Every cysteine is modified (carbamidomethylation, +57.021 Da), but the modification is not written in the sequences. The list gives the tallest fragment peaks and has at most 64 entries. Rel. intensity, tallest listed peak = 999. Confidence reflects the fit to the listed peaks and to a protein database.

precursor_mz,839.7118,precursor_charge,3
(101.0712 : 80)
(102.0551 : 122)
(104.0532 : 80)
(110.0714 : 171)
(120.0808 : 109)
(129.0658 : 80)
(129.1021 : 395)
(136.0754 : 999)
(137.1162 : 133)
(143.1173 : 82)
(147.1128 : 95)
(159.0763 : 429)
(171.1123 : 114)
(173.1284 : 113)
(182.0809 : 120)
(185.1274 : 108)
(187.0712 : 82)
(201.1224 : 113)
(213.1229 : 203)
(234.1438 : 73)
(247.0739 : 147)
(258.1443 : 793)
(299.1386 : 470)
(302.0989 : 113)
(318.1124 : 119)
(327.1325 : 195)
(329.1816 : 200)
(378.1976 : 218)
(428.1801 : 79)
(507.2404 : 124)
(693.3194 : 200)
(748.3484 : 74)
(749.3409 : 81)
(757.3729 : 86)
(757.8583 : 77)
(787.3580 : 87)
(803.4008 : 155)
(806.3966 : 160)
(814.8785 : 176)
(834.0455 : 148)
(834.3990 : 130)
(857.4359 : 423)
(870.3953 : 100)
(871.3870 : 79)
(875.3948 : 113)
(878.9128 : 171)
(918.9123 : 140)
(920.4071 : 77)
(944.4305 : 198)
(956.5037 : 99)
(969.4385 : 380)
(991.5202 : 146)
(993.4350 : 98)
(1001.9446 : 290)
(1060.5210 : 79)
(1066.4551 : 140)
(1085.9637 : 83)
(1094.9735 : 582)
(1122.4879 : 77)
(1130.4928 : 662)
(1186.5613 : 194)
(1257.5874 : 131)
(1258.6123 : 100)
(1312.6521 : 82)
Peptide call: TGVAGEDMQDNSGTYGKIWEGSSK [firm]
Mods: none
Calculated monoisotopic mass: 2516.1125 Da
Intensity explained: 62%
Backbone bonds with an ion: 17 of 23
Species: Homo sapiens
Order not shown by the fragments: T1-G2, N11-S12, G13-Y15, G16-K17, G21-S22
Matched peaks: 136.0754: immonium Y; 258.1443: b3; 1130.4928: y21++; 1094.9735: y20++; 159.0763: b2; 129.1021: y1-H2O; 1001.9446: y18++; 378.1976: y4; 329.1816: b4; 693.3194: y6; 944.4305: y17++; 814.8785: y15++; 878.9128: y16++; 806.3966: y7; 247.0739: DM internal; 991.5202: y9; 1066.4551: y19++; 507.2404: y5; 102.0551: immonium E; 171.1123: VA internal; 302.0989: GED internal; 870.3953: y16-NH3++; 993.4350: y18-NH3++; 147.1128: y1; 757.3729: y14++; 1085.9637: y20-H2O++; 143.1173: VA-CO internal; 187.0712: GE internal; 1312.6521: y12; 101.0712: immonium Q; 104.0532: immonium M; 129.0658: AG internal; 234.1438: y2

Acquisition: Origin (species): Homo sapiens. Sample conditions: material: prostate tissue (FFPE radical prostatectomy); extract: whole cell protein extract, SAX fractionated; method: Super-SILAC spike-in reference, Q Exactive. Peptides were produced with trypsin as the protease. Fragmentation used: HCD.